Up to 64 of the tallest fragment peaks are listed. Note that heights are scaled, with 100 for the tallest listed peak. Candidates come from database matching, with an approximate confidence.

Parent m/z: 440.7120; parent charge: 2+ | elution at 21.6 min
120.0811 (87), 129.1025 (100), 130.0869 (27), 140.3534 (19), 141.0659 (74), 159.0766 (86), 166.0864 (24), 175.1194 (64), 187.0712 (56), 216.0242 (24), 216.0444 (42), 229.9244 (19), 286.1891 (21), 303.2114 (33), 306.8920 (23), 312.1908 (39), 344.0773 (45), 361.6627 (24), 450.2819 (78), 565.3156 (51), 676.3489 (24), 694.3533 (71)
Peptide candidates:
  GEEDFKR - 75%
  GEEDRFK - 25%
More than one sequence is compatible with the scan.
Fragment assignments under the best match: 120.0811 (imm. F); 159.0766 (a2+); 175.1194 (y1+); 187.0712 (b2+); 286.1891 (y2-NH3+); 303.2114 (y2+); 450.2819 (y3+); 565.3156 (y4+); 676.3489 (y5-H2O+); 694.3533 (y5+)

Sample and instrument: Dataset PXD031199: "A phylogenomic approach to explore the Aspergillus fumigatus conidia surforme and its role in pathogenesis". Sample conditions: material: conidial surface peptides (trypsin shaving); medium: potato dextrose agar. Peptides were generated by digestion with trypsin. Tandem mass spectra were obtained on Q Exactive HF.